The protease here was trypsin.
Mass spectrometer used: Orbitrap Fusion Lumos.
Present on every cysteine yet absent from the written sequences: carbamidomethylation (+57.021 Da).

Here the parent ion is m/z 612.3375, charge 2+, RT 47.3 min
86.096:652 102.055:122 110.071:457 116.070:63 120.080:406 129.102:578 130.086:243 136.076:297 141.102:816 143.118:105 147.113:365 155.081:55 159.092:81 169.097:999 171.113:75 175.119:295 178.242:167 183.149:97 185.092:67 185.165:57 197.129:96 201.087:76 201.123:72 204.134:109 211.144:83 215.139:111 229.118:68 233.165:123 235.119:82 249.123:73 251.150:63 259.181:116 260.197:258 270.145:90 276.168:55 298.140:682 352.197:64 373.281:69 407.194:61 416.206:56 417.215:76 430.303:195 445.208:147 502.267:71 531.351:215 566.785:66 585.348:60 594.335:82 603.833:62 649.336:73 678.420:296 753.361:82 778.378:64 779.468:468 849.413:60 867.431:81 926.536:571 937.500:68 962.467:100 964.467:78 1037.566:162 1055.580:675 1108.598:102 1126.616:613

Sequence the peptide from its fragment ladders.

The precursor has m/z 612.3375 and charge 2+, which gives a neutral mass of 1222.660 Da.

In the y series, reading runs from the C-terminus and begins at water plus a proton (19.018):
y1 147.113: +128.095 = K
y2 260.197: +113.084 = L/I
y3 373.281: +113.084 = L/I
y4 430.303: +57.022 = G
y5 531.351: +101.048 = T
y6 678.420: +147.069 = F
y7 779.468: +101.048 = T
y8 926.536: +147.068 = F
y9 1055.580: +129.044 = E
y10 1126.616: +71.036 = A
Spacing between the final y ion and MH+: 97.05 = P

The b ions, taken from the N-terminus, build up from a proton (1.007):
b2 169.097: +168.090 = a gap that fits A + P (order open)
b3 298.140: +129.043 = E
b4 445.208: +147.068 = F

The matched peptide is PAEFTFTGLLK, calculated mass 1222.660 Da. Telling L from I takes more than these masses.

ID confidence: near certain, 99%
Peak assignments:
86.096 imm. L/I
102.055 imm. E
120.080 imm. F
129.102 y1-H2O
130.086 y1-NH3
141.102 a2
143.118 int GL-CO
147.113 y1
169.097 b2
171.113 int GL
201.087 int AE
249.123 int FT
260.197 y2
270.145 a3
298.140 b3
373.281 y3
407.194 int TFTG
417.215 a4
430.303 y4
445.208 b4
531.351 y5
678.420 y6
779.468 y7
926.536 y8
1037.566 y9-H2O
1055.580 y9
1108.598 y10-H2O
1126.616 y10